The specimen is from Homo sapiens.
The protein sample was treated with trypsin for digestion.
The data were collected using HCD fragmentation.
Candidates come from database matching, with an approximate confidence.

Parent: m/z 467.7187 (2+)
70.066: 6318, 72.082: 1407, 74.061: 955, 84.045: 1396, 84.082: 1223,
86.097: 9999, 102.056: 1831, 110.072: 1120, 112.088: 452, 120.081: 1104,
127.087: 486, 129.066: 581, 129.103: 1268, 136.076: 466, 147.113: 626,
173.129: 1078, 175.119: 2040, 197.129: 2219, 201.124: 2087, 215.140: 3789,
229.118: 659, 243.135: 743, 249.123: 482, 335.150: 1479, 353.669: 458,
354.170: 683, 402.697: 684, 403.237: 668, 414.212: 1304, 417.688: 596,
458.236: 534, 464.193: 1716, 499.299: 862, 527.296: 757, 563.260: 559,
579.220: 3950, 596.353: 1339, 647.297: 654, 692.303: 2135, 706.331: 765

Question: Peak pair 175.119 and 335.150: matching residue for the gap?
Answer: The spacing comes out at 160.031. That corresponds to cysteine (C) with carbamidomethylation, residue mass 160.031.

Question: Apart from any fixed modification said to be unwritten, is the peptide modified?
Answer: Yep: carbamidomethylation on C6.

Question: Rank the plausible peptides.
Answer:
1. EIIDEC[Carbamidomethyl]R	98%

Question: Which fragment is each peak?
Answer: imm. L/I at 86.097, y4 at 579.220, a2 at 215.140, y5 at 692.303, ID-CO internal at 201.124, y1 at 175.119, a1 at 102.056, y3 at 464.193, y2 at 335.150, imm. E-H2O at 84.045, b2 at 243.135, ID internal at 229.118, imm. R-NH3 at 112.088

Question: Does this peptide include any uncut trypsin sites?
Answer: It has none.

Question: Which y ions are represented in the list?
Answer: y1, y2, y3, y4 and y5.

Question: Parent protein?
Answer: Mixed lineage kinase domain-like protein (MLKL, Q8NB16), residues 443 to 449.